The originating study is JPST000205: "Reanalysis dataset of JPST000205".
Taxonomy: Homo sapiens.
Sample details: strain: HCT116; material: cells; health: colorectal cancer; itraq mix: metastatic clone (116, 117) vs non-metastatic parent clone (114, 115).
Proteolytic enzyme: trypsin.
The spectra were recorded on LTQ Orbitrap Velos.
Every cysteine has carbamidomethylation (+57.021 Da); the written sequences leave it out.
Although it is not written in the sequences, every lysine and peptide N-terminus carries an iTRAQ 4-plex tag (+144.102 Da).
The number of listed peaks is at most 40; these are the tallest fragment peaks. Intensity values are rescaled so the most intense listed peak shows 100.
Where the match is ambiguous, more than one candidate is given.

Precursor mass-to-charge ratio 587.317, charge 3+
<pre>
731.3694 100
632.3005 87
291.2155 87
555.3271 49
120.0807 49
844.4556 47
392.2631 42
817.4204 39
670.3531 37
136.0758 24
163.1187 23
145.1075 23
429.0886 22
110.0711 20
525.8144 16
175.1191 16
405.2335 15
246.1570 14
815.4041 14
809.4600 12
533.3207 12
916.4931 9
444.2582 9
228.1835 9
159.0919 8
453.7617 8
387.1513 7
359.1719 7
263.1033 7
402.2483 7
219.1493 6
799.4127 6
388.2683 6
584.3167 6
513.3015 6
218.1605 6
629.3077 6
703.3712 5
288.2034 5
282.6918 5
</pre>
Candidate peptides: {"TPSSDVLVFDYTK": "99%"}
Modifications: only the fixed ones
Molecular formula: C75[13C]6H126N16[15N]2O25
Explained intensity: 71%
Bonds covered: 9 of 12
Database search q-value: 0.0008
Identified fragments: b(6)+ 731.3694, b(5)+ 632.3005, y(1)+ 291.2155, y(3)+ 555.3271, imm F 120.0807, b(7)+ 844.4556, y(2)+ 392.2631, y(5)+ 817.4204, y(4)+ 670.3531, imm Y 136.0758, b(1)+ 246.1570, y(6)+ 916.4931, PSSD internal 387.1513, FD internal 263.1033, a(3)+ 402.2483, y(5)-H2O+ 799.4127, a(1)+ 218.1605, a(6)+ 703.3712